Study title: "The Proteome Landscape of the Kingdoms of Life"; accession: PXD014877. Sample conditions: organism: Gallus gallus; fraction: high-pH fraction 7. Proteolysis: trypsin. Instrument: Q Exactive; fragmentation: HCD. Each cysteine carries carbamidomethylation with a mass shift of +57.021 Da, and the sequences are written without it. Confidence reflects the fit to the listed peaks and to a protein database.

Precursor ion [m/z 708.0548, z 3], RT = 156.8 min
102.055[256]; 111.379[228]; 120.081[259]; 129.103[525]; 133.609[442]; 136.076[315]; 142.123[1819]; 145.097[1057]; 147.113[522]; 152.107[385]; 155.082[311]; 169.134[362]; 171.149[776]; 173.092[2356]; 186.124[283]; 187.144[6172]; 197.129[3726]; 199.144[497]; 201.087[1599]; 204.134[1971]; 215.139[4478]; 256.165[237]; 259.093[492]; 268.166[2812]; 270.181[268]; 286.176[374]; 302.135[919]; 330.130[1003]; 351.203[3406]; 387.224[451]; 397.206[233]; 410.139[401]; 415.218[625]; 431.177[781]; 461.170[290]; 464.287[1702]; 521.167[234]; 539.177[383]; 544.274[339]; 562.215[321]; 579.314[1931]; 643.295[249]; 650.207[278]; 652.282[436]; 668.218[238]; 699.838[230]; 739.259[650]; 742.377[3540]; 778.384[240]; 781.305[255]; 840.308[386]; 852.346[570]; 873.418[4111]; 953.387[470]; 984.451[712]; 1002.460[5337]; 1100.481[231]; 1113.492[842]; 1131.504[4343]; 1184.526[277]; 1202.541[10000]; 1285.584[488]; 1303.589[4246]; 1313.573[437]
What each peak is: no ion series assigned
Putative IDs: unassigned
Neutral mass: 2121.143 Da